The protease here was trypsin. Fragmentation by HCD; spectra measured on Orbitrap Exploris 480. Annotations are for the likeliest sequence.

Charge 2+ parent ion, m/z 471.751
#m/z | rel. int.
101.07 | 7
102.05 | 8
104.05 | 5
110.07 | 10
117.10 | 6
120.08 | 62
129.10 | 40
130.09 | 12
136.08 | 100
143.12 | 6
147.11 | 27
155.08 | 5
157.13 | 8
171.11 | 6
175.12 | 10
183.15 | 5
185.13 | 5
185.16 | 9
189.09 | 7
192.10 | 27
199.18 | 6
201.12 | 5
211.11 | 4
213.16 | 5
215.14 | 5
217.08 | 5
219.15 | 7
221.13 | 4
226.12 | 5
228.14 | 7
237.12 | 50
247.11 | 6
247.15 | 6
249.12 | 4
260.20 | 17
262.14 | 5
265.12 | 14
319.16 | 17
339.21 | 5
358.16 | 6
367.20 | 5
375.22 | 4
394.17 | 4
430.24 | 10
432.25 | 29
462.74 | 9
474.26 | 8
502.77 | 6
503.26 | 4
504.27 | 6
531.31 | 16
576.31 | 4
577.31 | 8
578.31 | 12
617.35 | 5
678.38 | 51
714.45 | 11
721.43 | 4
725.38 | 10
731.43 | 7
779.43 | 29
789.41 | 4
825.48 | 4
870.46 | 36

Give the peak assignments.
- y1 +K, 147.11
- y2 +D, 262.14
- y3 +G, 319.16
- y4 +L, 432.25
- y5 +V, 531.31
- y6 +F, 678.38
- y7 +T, 779.43
- b2 +YT, 265.12
- y1-H2O, 129.10
- y1-NH3, 130.09
- b2-H2O, 247.11
- b3-H2O, 394.17
- a2, 237.12
- internal LG-CO, 143.12
- internal LG, 171.11
- internal VL-CO, 185.16
- internal VL, 213.16
- internal FV-CO, 219.15
- internal TF-CO, 221.13
- internal FV, 247.15
- internal TF, 249.12
- F immonium, 120.08
- Y immonium, 136.08

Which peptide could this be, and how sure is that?
YTFVLGDK
Match probability: 99%
Close rivals: none in contention

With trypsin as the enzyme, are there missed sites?
No missed sites.